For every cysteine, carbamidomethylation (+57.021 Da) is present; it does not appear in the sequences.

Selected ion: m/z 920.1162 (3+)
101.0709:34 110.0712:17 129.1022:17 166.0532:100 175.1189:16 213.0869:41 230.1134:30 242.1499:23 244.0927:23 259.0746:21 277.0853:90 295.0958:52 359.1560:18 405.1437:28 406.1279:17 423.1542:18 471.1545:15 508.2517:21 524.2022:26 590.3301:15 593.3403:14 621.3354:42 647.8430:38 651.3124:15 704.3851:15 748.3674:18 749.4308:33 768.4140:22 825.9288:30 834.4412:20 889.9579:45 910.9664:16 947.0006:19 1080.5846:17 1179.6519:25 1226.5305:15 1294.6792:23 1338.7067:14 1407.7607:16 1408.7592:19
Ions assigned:
* 101.0709 = imm(Q)
* 110.0712 = imm(H)
* 166.0532 = y1
* 230.1134 = int. TQ
* 242.1499 = b2
* 244.0927 = int. QD
* 277.0853 = y2-H2O
* 295.0958 = y2
* 359.1560 = y3-CH4SO
* 405.1437 = y3-H2O
* 406.1279 = y3-NH3
* 423.1542 = y3
* 508.2517 = b4
* 524.2022 = y4
* 590.3301 = b10++
* 593.3403 = a5
* 621.3354 = b5
* 647.8430 = b11++
* 704.3851 = b12++
* 749.4308 = b6
* 768.4140 = b13++
* 825.9288 = b14++
* 889.9579 = b15++
* 1080.5846 = b9
* 1179.6519 = b10
* 1294.6792 = b11
* 1407.7607 = b12
* 1408.7592 = b12 M+1
Proposed sequence: LQEHLKPYAVDLQDQINTQTQEM[+15.9949] [99%]
Calculated mass: 2757.3280 Da; Precursor error: -0.4 ppm; Bonds covered: 15 of 22; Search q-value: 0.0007; Protein: Apolipoprotein A-IV (Apoa4, P06728); Residues: 131-153; Organism: Mus musculus; Neutral mass: 2757.327 Da; Termini: one end was not made by the enzyme

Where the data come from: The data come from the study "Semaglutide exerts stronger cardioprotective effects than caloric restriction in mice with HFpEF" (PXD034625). Sample species: Mus musculus. Aged female mice were fed a high-fat diet with angiotensin II infusion to model HFpEF, then treated with semaglutide, vehicle or pair feeding, and compared with chow controls. Left ventricle and plasma proteomes were measured. Experimental condition: material: blood plasma. Digestion enzyme: trypsin. MS2 fragmentation method: HCD.